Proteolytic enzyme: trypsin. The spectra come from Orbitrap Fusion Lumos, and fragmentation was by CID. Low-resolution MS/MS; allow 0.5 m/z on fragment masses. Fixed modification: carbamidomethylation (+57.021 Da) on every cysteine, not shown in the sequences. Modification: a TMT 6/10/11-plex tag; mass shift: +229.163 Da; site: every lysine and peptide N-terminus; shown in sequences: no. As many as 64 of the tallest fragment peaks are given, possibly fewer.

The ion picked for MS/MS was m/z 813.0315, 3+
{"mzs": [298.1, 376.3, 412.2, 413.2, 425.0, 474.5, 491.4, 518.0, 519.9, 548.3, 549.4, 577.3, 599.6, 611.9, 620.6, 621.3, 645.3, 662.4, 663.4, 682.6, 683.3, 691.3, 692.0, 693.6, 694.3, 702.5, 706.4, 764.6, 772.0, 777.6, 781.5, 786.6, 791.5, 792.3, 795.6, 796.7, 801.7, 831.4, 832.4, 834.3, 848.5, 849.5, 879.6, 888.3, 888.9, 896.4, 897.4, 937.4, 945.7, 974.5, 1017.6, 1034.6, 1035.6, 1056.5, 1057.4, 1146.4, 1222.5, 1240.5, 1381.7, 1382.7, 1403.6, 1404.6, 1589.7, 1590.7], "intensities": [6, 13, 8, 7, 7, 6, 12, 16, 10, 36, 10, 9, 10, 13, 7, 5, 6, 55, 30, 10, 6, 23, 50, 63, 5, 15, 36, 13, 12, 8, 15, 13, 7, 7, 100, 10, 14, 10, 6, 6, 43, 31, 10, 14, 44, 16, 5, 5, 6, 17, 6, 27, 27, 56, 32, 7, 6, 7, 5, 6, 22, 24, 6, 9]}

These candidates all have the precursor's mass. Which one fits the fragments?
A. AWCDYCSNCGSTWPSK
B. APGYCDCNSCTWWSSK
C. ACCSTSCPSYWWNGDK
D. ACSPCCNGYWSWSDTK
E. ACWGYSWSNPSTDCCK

Candidate C. Per candidate, the matched b and y ions number 2 for A, 1 for B, 17 for C, 5 for D and 2 for E.

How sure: 99%
Fragment annotation: 376.3 [y1], 425.0 [y5^2], 491.4 [y2], 518.0 [y6^2], 548.3 [y3], 549.4 [y3 isotope], 577.3 [b8^2], 599.6 [y7^2], 611.9 [b9-H2O^2], 621.3 [b3], 645.3 [y4-NH3], 662.4 [y4], 663.4 [y4 isotope], 682.6 [y9-H2O^2], 691.3 [y9^2], 693.6 [b10-H2O^2], 702.5 [b10^2], 786.6 [b11-H2O^2], 791.5 [b5-H2O], 795.6 [b11^2], 831.4 [y5-NH3], 832.4 [y5-NH3 isotope], 848.5 [y5], 879.6 [b12-H2O^2], 888.3 [b12^2], 896.4 [b6], 897.4 [b6 isotope], 1017.6 [y6-NH3], 1034.6 [y6], 1056.5 [b7], 1057.4 [b7 isotope], 1222.5 [b9-H2O], 1240.5 [b9], 1381.7 [y9], 1403.6 [b10], 1589.7 [b11]